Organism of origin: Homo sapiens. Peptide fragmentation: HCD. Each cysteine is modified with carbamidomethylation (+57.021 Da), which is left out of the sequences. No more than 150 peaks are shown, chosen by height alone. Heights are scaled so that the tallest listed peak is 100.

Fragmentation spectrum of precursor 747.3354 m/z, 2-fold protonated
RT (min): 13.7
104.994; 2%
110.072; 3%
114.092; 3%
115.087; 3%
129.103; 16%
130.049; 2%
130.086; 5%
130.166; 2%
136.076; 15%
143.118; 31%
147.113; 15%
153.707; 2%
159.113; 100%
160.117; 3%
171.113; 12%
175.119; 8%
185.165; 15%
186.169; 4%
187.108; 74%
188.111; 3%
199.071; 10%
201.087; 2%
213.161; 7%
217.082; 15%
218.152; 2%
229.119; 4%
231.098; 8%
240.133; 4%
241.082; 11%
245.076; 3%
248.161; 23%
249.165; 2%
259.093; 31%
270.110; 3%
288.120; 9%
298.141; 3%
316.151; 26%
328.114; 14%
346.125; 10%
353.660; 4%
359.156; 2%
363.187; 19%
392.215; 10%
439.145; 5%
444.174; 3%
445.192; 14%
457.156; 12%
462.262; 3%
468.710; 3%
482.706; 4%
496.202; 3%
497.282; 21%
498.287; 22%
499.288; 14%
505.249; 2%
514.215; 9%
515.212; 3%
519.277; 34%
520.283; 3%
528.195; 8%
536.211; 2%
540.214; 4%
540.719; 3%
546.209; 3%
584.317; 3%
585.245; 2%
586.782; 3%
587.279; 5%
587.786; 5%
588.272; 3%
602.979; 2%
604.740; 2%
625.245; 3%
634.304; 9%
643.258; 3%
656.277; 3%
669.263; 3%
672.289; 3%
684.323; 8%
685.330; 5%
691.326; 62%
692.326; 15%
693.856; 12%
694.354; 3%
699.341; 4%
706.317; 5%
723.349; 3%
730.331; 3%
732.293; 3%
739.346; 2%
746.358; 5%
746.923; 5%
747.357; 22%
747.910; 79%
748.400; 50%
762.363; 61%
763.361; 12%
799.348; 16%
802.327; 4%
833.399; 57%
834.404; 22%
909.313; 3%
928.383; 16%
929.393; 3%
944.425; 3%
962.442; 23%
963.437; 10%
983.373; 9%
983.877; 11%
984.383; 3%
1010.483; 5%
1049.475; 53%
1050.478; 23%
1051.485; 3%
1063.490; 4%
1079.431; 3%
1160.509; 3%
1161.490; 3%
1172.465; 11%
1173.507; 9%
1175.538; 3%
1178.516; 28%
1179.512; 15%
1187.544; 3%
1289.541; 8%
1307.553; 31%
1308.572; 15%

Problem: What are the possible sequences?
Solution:
* SVEESEAAGDGVDTK, 99%

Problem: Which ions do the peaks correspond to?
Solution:
129.103,y1-H2O
130.086,y1-NH3
147.113,y1
159.113,a2
160.117,a2 isotope
187.108,b2
188.111,b2 isotope
199.071,internal ES-H2O
201.087,internal EA
217.082,internal ES
229.119,internal VE
231.098,internal EE-CO
241.082,internal EE-H2O
248.161,y2
249.165,y2 isotope
259.093,internal EE
270.110,internal SEA-H2O
288.120,internal SEA
298.141,b3-H2O
316.151,b3
328.114,internal EES-H2O
346.125,internal EES
359.156,internal SEAA
363.187,y3
445.192,b4
514.215,b5-H2O
519.277,y5
520.283,y5 isotope
634.304,y6
643.258,b6-H2O
691.326,y7
692.326,y7 isotope
762.363,y8
763.361,y8 isotope
833.399,y9
834.404,y9 isotope
944.425,y10-H2O
962.442,y10
963.437,y10 isotope
1049.475,y11
1050.478,y11 isotope
1051.485,y11 2nd isotope
1160.509,y12-H2O
1161.490,y12-NH3
1178.516,y12
1179.512,y12 isotope
1289.541,y13-H2O
1307.553,y13